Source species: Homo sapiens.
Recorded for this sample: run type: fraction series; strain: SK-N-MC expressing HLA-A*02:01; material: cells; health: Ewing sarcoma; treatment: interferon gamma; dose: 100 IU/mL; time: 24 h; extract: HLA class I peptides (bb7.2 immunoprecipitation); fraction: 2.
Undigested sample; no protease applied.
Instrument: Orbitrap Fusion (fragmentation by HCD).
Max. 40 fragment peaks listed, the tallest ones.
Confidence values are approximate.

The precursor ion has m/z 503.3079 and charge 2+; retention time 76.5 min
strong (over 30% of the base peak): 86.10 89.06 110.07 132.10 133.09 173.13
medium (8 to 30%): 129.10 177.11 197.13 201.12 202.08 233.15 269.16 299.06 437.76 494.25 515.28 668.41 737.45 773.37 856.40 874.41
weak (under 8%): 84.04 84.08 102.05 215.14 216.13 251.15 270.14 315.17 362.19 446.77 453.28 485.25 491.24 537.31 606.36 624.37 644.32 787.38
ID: (-17.03)-QLISKAIHL (prob. 0.99)
Modified residues: cyclisation to pyroglutamate on the N-terminus | Calculated mass: 1004.6019 Da | Precursor error: -0.6 ppm | Matched intensity: 49% | Protein match: Ubiquitin carboxyl-terminal hydrolase 47 (USP47, Q96K76) | Protein positions: 747-755 | Protein's organism: Homo sapiens | Observed mass: 1004.601 Da | Stretches of unproven order: Q1-I3, S4-K5
Ion assignments:
- 84.04: a1
- 84.08: imm(K-NH3)
- 86.10: imm(L/I)
- 110.07: imm(H)
- 132.10: y1
- 197.13: a2
- 216.13: int(SK)
- 251.15: y2-H2O
- 269.16: y2
- 437.76: b8++
- 453.28: y4
- 606.36: b6-H2O
- 624.37: b6
- 668.41: y6
- 737.45: b7
Probably mixed in: SLSNLEETL (2+), giving b2 201.12, y2 233.15, y3 362.19, y4 491.24, b5 515.28, b6 644.32, b7 773.37, b8 874.41